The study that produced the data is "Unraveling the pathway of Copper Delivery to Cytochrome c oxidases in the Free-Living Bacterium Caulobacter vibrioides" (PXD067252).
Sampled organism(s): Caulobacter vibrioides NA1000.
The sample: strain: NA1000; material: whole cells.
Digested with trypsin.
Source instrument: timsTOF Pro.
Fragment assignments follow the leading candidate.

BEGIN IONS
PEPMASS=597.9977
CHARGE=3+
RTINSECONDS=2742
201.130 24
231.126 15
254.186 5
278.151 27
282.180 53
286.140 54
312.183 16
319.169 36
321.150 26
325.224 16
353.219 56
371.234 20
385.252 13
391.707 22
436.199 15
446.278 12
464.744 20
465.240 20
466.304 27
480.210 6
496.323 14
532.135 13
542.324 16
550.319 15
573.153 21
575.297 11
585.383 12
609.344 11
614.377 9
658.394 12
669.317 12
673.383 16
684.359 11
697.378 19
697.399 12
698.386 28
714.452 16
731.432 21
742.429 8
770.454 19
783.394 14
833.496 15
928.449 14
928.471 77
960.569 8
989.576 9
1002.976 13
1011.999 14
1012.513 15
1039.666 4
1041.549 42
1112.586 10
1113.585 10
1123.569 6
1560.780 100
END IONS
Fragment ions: 319.169 y3; 928.471 y8; 464.744 y8 2+; 1041.549 y9; 1112.586 y10; 697.378 y13 2+; 286.140 b3; 282.180 internal IPA; 353.219 internal PAIA; 466.304 internal PAIAI; 1113.585 y10 13C
Candidates: {"DLGIPAIAIFPHIDGSR": "high, 90%"}
Modifications: none
Theoretical neutral mass: 1790.9679 Da
Bonds covered: 6 of 16
From protein: Delta-aminolevulinic acid dehydratase (CCNA_01409, A0A0H3C809)
Protein positions: 75-91
Taxon: Caulobacter vibrioides
Order taken from the database: D1-G3, P5-I7, F10-D14, G15-R17